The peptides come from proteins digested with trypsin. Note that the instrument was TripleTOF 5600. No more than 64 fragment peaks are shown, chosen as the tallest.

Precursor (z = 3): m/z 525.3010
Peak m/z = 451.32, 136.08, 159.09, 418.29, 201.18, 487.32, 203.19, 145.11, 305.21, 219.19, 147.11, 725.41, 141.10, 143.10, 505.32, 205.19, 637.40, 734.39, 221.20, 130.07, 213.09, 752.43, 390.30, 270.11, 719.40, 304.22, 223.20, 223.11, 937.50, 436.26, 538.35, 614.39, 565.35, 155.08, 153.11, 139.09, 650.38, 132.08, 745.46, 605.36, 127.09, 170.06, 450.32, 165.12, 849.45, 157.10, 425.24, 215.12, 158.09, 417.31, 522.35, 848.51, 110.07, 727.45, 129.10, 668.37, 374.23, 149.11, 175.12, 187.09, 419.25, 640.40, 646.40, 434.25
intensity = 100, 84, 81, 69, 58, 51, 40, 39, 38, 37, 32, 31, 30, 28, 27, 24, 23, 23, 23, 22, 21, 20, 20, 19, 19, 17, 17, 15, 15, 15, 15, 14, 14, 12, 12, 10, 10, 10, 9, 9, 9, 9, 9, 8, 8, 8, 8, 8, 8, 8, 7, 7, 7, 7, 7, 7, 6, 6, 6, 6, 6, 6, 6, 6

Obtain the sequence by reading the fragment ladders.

Precursor m/z = 525.3010, charge = 3+, neutral mass = 1572.881 Da.

In the y series, reading runs from the C-terminus and begins at water plus a proton (19.018):
y1 451.32: +432.30 = K(+304.21)
y2 637.40: +186.08 = W
y3 752.43: +115.03 = D
Subtracting the last y ion from MH+: 821.46 = an open gap

Here is the b series, read from the N-terminus and starting from a proton (1.007):
b1 418.29: +417.28 = L/I with the terminal +304.21
b2 505.32: +87.03 = S
b4 725.41: +220.09 = a gap that fits G + Y (order open)
b6 937.50: +212.09 = a gap that fits D + P (order open)
Whole peptide (MH+, less water) minus the last b ion: 618.38 = a gap that fits K(+304.21) + W (order open)

Across the two ladders, b 725.41 to the complement of y 752.43: 97.06 = P

From these steps alone: (+304.21)-LS[220.09 Da]PDWK(+304.21). L stands for leucine or isoleucine, which have the same mass.

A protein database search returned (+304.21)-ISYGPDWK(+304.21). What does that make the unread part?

YG weighs 220.085, for the gap of 220.09.
Its calculated mass is 1572.876 Da, and the precursor gives 1572.881.

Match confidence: 99%
Identified fragments: 136.08: imm Y, 159.09: imm W, 213.09: int. PD, 305.21: whole tag, 390.30: a1, 418.29: b1, 425.24: y4^2, 451.32: y1, 487.32: b2-H2O, 505.32: b2, 637.40: y2, 640.40: a3, 650.38: b3-H2O, 725.41: b4, 752.43: y3, 937.50: b6